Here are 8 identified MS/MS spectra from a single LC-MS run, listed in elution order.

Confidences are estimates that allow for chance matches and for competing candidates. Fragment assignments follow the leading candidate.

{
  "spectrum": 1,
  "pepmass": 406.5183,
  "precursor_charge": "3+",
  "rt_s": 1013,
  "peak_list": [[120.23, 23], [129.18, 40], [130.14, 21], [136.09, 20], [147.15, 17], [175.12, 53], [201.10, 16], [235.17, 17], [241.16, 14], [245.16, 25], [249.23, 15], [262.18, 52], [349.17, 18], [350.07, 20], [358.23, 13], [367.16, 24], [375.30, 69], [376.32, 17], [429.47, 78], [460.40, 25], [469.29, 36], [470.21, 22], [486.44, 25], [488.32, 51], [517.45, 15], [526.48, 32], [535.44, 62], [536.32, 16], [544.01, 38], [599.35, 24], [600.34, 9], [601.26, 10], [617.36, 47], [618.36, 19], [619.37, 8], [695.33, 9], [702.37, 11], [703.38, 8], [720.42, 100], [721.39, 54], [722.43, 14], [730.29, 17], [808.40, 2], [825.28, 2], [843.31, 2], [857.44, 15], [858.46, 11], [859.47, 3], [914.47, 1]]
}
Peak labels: 175.12 y1 +R, 262.18 y2 +S, 375.30 y3 +L, 488.32 y4 +L, 617.36 y5 +E, 720.42 y6 +C, 857.44 y7 +H, 429.47 y7++, 486.44 y8++ +N, 544.01 y9++ +D, 601.26 b5, 730.29 b6 +E, 843.31 b7 +L, 358.23 y3-NH3, 599.35 y5-H2O, 702.37 y6-H2O, 825.28 b7-H2O, 245.16 y2-NH3 or y4++, 376.32 y3 isotope, 600.34 y5-H2O isotope, 618.36 y5 isotope, 721.39 y6 isotope
Proposed sequence: MDNHCELLSR - secure
Modifications: none | Precursor mass error: +0.2 ppm | Share of listed intensity explained: 59% | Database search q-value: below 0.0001

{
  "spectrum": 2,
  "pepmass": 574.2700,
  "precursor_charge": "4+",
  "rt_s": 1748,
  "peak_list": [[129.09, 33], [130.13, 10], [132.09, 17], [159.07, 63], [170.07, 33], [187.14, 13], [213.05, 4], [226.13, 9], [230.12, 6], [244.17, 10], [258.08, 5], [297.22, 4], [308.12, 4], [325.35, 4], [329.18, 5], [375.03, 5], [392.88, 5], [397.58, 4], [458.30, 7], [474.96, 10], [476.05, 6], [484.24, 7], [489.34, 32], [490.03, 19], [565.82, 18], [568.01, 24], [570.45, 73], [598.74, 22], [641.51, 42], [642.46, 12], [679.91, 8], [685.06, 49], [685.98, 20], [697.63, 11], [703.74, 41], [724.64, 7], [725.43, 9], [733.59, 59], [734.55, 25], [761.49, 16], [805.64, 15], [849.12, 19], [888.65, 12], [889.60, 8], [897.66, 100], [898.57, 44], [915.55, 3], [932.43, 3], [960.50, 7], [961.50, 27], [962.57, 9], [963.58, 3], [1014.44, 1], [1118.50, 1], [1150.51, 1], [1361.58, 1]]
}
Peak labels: 474.96 y8++, 568.01 y9++ +W, 685.06 y11++ +SF, 733.59 y12++ +P, 489.34 y12+++, 805.64 y14++ +GS, 849.12 y15++ +S, 897.66 y16++ +P, 598.74 y16+++, 961.50 y17++ +K, 679.91 y18+++ +D, 703.74 y19+++ +A, 258.08 b2 +WA, 187.14 b3++ +D, 888.65 y16-H2O++, 484.24 b4-NH3, 230.12 a2, 641.51 y10++ or y17+++, 159.07 imm(W)
Proposed sequence: WADKPSGSPSFWNRDEASTR - secure
Modifications: none | Precursor mass error: -0.1 ppm | Share of listed intensity explained: 55% | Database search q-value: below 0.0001 | Protein's organism: Mus musculus

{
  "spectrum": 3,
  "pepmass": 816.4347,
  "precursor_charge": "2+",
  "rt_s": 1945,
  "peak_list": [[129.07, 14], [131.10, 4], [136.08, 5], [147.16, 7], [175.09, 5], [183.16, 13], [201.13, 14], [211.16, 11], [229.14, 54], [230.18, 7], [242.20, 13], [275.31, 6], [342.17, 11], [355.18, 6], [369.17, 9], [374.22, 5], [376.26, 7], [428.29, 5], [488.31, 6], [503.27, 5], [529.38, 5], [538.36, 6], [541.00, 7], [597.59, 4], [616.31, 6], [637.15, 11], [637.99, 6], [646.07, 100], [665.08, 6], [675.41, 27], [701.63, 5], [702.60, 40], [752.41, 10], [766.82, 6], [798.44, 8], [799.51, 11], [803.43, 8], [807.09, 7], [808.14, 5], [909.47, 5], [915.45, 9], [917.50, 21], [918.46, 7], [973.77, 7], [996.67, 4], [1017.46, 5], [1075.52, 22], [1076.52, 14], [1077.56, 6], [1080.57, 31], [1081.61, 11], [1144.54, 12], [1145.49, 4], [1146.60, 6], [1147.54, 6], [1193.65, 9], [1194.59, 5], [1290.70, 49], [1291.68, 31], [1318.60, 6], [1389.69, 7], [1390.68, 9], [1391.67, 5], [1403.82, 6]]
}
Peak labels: 147.16 y1 +K, 275.31 y3 +AG, 917.50 y8, 1193.65 y10 +EF, 1290.70 y11 +P, 646.07 y11++, 1403.82 y12 +L, 702.60 y12++, 229.14 b2 +MP, 342.17 b3 +L, 129.07 y1-H2O, 799.51 y7-NH3, 211.16 b2-H2O, 798.44 b7-H2O, 201.13 a2, 136.08 imm(Y), 918.46 y8 isotope, 1291.68 y11 isotope
Proposed sequence: MPLPEFTIKHYAGK - secure
Modifications: none | Precursor mass error: +0.4 ppm | Share of listed intensity explained: 52% | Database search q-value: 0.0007 | Protein's organism: Mus musculus

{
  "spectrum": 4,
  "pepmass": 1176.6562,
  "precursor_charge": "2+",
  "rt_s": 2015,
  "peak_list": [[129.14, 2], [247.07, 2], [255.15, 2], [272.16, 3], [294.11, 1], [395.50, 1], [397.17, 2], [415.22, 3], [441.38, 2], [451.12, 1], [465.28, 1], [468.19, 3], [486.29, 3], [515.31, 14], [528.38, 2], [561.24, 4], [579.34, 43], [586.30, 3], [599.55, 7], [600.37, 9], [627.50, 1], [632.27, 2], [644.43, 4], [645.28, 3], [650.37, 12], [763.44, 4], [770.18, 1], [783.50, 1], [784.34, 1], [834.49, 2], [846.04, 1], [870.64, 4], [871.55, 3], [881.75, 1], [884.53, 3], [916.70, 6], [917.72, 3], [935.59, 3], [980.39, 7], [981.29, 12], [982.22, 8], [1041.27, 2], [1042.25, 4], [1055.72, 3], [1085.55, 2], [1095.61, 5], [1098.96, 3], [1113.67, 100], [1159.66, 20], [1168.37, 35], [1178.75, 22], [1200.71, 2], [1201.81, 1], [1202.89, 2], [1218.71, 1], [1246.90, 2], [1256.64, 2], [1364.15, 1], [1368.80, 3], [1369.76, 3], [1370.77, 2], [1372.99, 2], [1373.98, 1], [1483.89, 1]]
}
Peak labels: 272.16 y2 +PR, 600.37 y5 +VTQ, 1369.76 y12, 644.43 b5, 870.64 b7 +PE, 599.55 b10++ +LLT, 1041.27 b18++, 1370.77 y12 isotope
Proposed sequence: FVIKRPELLTHSTTEVTQPR - probable
Modifications: none | Precursor mass error: +0.7 ppm | Share of listed intensity explained: 8% | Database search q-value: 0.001 | Protein's organism: Mus musculus

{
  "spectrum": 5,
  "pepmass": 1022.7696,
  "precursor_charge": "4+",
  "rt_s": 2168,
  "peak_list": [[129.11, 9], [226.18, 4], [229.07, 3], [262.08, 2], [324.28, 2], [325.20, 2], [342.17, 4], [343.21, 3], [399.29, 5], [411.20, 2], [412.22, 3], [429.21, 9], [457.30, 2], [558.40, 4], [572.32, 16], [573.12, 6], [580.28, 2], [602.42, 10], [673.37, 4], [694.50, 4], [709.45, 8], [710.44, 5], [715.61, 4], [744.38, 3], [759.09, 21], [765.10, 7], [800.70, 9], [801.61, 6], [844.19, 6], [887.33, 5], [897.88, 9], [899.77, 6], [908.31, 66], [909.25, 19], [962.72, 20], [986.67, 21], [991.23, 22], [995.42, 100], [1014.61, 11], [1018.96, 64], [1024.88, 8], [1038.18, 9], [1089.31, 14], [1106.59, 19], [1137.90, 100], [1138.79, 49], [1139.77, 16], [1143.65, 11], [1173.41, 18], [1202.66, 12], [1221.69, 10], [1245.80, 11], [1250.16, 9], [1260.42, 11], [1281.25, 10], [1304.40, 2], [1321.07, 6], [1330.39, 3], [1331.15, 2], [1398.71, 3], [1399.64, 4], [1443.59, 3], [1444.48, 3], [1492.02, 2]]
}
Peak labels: 262.08 y2 +DK, 399.29 y3 +H, 1202.66 y10, 1398.71 y12 +PV, 1089.31 y21++, 1137.90 y22++ +P, 759.09 y22+++, 1330.39 y26++, 887.33 y26+++, 962.72 y28+++ +PE, 1492.02 y29++ +P, 1173.41 y34+++, 457.30 b4, 229.07 b4++, 572.32 b5 +D, 673.37 b6 +T, 1106.59 b10, 602.42 b11++ +P, 715.61 b13++ +PE, 765.10 b14++ +V, 800.70 b15++ +A, 844.19 b16++ +S, 908.31 b17++ +K, 897.88 b27+++, 995.42 b30+++ +PVP, 1038.18 b31+++ +Q, 129.11 y1-H2O, 226.18 b2-H2O, 429.21 a4, 573.12 b5 isotope, 1399.64 y12 isotope
Proposed sequence: KDVNDTASFKPPEVASKPPGASLAGPKPVPQSQFSEHDK - secure
Modifications: none | Precursor mass error: -3.9 ppm | Share of listed intensity explained: 59% | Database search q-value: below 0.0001 | Protein's organism: Mus musculus

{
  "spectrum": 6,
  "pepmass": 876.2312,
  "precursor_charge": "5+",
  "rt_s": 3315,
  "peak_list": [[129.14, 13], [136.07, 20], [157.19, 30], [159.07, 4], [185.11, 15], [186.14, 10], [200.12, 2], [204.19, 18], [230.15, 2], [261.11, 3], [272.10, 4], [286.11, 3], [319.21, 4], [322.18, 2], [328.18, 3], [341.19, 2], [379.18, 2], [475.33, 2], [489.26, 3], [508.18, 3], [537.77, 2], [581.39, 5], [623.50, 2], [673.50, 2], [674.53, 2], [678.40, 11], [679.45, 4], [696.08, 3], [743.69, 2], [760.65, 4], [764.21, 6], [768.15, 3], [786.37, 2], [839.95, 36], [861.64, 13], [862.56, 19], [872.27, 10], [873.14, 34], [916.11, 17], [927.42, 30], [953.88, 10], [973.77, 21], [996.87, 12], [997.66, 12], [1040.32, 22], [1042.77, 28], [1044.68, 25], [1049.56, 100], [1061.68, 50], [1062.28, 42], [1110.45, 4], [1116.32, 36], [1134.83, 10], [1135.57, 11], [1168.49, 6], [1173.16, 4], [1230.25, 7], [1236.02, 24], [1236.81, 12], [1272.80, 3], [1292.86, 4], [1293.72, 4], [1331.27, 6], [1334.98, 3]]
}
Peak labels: 204.19 y2 +GK, 319.21 y3 +D, 678.40 y6 +PYV, 537.77 y9++ +HMK, 861.64 y22+++, 916.11 y23+++ +Y, 996.87 y25+++ +EL, 1116.32 y28+++ +TKE, 1236.02 y31+++ +PYV, 185.11 b2 +AL, 272.10 b3 +S, 673.50 b7, 696.08 b13++, 760.65 b14++ +E, 129.14 y1-H2O, 341.19 b4-H2O, 157.19 a2, 136.07 imm(Y), 679.45 y6 isotope
Proposed sequence: ALSSEGKPYVTKEELYQNLTREQADYCVSHMKPYVDGK - probable
Modifications: none | Precursor mass error: +2.3 ppm | Share of listed intensity explained: 29% | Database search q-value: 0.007 | Protein's organism: Mus musculus

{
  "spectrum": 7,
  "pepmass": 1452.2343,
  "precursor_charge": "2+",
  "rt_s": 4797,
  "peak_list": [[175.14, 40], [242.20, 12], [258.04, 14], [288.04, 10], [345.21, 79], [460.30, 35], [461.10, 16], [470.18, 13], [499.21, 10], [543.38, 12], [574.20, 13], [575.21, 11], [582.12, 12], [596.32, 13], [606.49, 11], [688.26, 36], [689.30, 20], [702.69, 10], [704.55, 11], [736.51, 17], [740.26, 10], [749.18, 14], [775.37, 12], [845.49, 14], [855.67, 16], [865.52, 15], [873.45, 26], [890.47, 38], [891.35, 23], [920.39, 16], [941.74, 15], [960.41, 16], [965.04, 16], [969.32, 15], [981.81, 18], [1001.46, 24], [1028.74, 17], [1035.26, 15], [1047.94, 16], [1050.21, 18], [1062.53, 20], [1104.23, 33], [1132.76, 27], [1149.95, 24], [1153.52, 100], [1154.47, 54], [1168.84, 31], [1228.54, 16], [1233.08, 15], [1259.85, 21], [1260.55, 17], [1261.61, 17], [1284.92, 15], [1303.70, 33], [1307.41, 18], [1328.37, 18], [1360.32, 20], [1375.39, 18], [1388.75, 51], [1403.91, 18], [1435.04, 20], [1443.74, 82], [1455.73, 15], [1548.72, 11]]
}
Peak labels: 175.14 y1 +R, 345.21 y3 +AV, 460.30 y4 +D, 688.26 y6 +ID, 890.47 y8 +SD, 1260.55 y11 +EQI, 1388.75 y12 +K, 1259.85 y21++, 499.21 b5, 873.45 b8 +NME, 1001.46 b9 +Q, 596.32 b6-NH3, 845.49 a8, 689.30 y6 isotope, 891.35 y8 isotope, 1261.61 y11 isotope
Proposed sequence: KGISLNMEQWSQLKEQISDIDDAVR - secure
Modifications: none | Precursor mass error: +1.6 ppm | Share of listed intensity explained: 32% | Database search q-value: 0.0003 | Protein's organism: Mus musculus

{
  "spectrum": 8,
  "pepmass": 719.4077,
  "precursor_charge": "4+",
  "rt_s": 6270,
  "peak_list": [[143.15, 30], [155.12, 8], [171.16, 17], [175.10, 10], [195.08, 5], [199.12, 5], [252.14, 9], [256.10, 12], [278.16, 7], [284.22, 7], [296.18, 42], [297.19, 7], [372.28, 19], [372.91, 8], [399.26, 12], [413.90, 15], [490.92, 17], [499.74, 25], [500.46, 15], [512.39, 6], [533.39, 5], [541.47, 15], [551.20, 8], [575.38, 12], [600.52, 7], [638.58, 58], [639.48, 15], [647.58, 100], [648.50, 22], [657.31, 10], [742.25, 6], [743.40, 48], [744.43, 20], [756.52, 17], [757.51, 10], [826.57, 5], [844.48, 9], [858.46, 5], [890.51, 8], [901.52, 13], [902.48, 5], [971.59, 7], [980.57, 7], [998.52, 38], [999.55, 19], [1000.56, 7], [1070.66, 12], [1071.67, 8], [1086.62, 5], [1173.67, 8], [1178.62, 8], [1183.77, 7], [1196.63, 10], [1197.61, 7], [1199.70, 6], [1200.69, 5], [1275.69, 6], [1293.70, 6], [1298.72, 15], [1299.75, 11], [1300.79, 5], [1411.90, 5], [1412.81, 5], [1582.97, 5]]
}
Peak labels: 175.10 y1 +R, 575.38 y5, 743.40 y7 +PA, 372.28 y7++, 844.48 y8 +T, 901.52 y9 +G, 998.52 y10 +P, 499.74 y10++, 1196.63 y12 +PT, 1293.70 y13 +P, 647.58 y13++, 171.16 b2 +GI, 284.22 b3 +I, 399.26 b4 +D, 512.39 b5 +L, 1173.67 b11, 742.25 b14++ +PVL, 980.57 y10-H2O, 1178.62 y12-H2O, 1275.69 y13-H2O, 143.15 a2, 413.90 b8++ or y8-H2O++, 744.43 y7 isotope, 902.48 y9 isotope, 999.55 y10 isotope, 1197.61 y12 isotope
Proposed sequence: GIIDLSQVPHLPVLVPPTPGTPATAIDR - secure
Modifications: none | Precursor mass error: +0.1 ppm | Share of listed intensity explained: 52% | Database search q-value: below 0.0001 | Protein's organism: Mus musculus

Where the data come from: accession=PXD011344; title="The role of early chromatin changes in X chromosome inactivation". The material is from Mus musculus. Sample details: strain: TX1072 female embryonic stem cell line or derived clone; material: embryonic stem cell nuclear extract; extract: anti-FLAG immunoprecipitation, on-bead digest. Proteins were proteolysed with trypsin. Fragment spectra were generated by HCD and measured on Orbitrap Fusion. MS2 resolution: low (0.5 m/z tolerance).